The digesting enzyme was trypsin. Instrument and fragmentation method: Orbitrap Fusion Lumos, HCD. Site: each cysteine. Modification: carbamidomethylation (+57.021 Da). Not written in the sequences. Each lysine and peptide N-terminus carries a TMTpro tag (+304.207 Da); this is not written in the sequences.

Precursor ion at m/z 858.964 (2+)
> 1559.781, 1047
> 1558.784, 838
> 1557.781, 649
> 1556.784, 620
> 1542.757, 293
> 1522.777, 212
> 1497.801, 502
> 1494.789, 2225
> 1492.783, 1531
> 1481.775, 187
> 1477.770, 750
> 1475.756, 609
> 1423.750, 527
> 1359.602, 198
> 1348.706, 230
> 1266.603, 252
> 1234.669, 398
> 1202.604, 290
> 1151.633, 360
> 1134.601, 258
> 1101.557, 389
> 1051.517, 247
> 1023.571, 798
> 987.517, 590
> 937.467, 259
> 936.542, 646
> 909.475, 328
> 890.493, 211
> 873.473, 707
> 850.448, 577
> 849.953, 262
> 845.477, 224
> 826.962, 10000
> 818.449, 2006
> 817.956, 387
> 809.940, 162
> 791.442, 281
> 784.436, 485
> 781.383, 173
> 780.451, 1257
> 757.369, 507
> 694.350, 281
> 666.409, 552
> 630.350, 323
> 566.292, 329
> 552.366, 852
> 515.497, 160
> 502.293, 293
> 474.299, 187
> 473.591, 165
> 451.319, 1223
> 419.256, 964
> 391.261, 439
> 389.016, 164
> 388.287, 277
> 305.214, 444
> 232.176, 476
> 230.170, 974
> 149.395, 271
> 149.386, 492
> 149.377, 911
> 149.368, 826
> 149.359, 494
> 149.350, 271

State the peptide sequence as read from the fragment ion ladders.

Precursor m/z 858.964, charge 2+, neutral mass 1715.913 Da.

Series: y; read from: C-terminus; start: water plus a proton (19.018):
y1 451.319: +432.301 = K(+304.21)
y2 552.366: +101.047 = T
y3 666.409: +114.043 = N
y4 780.451: +114.042 = N
y ion 936.542: +156.091 = a gap that could be R, or G + V
y ion 1023.571: +87.029 = S
y ion 1151.633: +128.062 = Q
From the end of the y ladder to the whole peptide (MH+): 565.29 = a gap that could be C(+57.02) + T, or M(+15.99) + N, after taking off the terminal +304.21

b ladder as read from the N-terminus, with a proton (1.007) as the base:
b1 419.256: +418.249 = N with the terminal +304.21
b2 566.292: +147.036 = M(+15.99)
b3 694.350: +128.058 = Q
b4 781.383: +87.033 = S
b ion 937.467: +156.084 = a gap that could be R, or G + V
b ion 1051.517: +114.050 = N
b ion 1266.603: +215.086 = a gap that could be N + T, or Q + S
Difference between MH+ less water and the last b ion: 432.31 = K(+304.21)

What the steps support is NM[Oxidation]QS<156.084>NNTK; they leave the rest open.

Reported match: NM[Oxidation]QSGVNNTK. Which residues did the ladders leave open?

GV accounts for the 156.084 gap (calc. 156.090).
Peptide mass: 1715.912 Da (calculated).

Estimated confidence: 99%
Annotation: 826.962 parent-CH4SO++; 780.451 y4+; 451.319 y1+; 419.256 b1+; 552.366 y2+; 1023.571 y7+; 873.473 b6-CH4SO+; 936.542 y6+; 987.517 b7-CH4SO+; 850.448 parent-NH3++; 666.409 y3+; 305.214 whole tag; 391.261 a1+; 1234.669 y9-CH4SO+; 1101.557 b8-CH4SO+; 1151.633 y8+; 566.292 b2+; 909.475 a6+; 630.350 b3-CH4SO+; 502.293 b2-CH4SO+; 1202.604 b9-CH4SO+; 694.350 b3+; 849.953 parent-H2O++; 937.467 b6+; 1134.601 y8-NH3+; 1266.603 b9+; 1051.517 b7+; 781.383 b4+